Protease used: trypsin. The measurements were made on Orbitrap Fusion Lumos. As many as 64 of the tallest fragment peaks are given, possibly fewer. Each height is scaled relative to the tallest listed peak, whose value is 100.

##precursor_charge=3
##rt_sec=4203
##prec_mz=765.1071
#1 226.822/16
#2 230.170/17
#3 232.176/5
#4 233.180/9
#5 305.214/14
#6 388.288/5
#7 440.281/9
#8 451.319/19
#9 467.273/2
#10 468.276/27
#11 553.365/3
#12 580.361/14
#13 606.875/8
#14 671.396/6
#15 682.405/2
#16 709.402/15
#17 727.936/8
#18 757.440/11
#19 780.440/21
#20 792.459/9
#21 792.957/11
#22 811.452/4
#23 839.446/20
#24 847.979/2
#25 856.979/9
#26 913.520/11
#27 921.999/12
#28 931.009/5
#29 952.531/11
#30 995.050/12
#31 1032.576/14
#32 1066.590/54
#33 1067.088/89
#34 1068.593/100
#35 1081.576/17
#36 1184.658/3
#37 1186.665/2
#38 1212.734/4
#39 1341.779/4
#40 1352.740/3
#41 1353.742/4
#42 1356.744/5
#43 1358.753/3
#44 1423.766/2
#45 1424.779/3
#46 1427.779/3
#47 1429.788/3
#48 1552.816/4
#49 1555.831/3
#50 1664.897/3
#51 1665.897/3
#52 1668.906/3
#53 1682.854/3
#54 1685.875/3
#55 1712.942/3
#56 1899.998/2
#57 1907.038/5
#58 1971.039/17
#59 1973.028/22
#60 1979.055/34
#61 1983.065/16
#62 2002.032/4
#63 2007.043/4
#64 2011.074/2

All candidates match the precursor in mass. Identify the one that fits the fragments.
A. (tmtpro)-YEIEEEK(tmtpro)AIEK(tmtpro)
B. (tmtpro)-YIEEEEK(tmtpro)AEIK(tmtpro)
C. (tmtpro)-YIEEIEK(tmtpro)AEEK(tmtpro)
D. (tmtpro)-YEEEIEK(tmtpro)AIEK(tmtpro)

Final answer: C, (tmtpro)-YIEEIEK(tmtpro)AEEK(tmtpro).

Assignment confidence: 99%
What each peak is: 451.319: y1 | 580.361: y2 | 709.402: y3 | 780.440: y4 | 1212.734: y5 | 606.875: y5++ | 1341.779: y6 | 671.396: y6++ | 727.936: y7++ | 792.459: y8++ | 1712.942: y9 | 856.979: y9++ | 913.520: y10++ | 468.276: b1 | 839.446: b4 | 952.531: b5 | 1081.576: b6 | 757.440: b7++ | 792.957: b8++ | 921.999: b10++ | 847.979: y9-H2O++ | 440.281: a1 | 553.365: a2 | 682.405: a3 | 811.452: a4 | 305.214: whole tag